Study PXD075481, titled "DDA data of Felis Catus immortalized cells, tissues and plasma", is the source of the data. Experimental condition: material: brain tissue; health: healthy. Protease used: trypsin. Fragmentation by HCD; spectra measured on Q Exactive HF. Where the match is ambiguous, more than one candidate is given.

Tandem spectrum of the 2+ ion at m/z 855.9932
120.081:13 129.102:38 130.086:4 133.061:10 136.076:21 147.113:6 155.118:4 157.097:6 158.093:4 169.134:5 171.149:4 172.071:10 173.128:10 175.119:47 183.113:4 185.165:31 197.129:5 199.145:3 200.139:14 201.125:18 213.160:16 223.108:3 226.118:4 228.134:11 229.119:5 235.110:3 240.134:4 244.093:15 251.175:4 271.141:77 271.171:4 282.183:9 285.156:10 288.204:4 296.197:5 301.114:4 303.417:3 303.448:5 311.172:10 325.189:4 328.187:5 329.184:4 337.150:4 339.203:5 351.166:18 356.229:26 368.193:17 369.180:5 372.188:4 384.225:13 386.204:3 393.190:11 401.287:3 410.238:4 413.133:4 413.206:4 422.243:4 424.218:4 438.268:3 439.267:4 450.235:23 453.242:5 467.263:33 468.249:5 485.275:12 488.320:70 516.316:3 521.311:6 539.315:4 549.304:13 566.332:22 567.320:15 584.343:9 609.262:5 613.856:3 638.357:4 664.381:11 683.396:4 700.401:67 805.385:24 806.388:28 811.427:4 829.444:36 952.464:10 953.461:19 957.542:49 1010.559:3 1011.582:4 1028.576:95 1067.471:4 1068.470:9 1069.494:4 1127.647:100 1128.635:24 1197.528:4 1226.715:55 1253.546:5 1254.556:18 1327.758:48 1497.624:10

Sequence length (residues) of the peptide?
Its length is 16 residues.

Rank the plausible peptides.
VGNLTVVAKEPDSILR (0.99)

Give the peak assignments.
| m/z | ion |
|---|---|
| 1127.647 | y10 |
| 1028.576 | y9 |
| 271.141 | b3 |
| 488.320 | y4 |
| 700.401 | y6 |
| 1226.715 | y11 |
| 957.542 | y8 |
| 1327.758 | y12 |
| 175.119 | y1 |
| 129.102 | a2 |
| 829.444 | y7 |
| 467.263 | b5-H2O |
| 356.229 | a4 |
| 566.332 | b6-H2O |
| 201.125 | internal-TV |
| 567.320 | b6-NH3 |
| 200.139 | internal-AK |
| 384.225 | b4 |
| 485.275 | b5 |
| 228.134 | internal-NL |
| 664.381 | y12(2+) |
| 172.071 | internal-GN |
| 173.128 | internal-TV-CO |
| 311.172 | internal-NLT-H2O |
| 285.156 | internal-GNL |
| 584.343 | b6 |
| 157.097 | b2 |
| 468.249 | b5-NH3 |
| 158.093 | y1-NH3 |
| 1011.582 | b10 |
| 413.206 | internal-PDSI |
| 811.427 | y7-H2O |
| 288.204 | y2 |
| 171.149 | internal-VV-CO |
| 329.184 | internal-NLT |
| 183.113 | internal-TV-H2O |
| 386.204 | internal-GNLT |
| 401.287 | y3 |
| 613.856 | y11(2+) |
| 199.145 | internal-VV |
| 1010.559 | y9-H2O |
Another precursor seems to contribute: VLDQGEDFPVSEMSR (2+, m/z 854.90): b2 213.160, b3 328.187, y3 393.190, y7 805.385, y8 952.464, y11 1253.546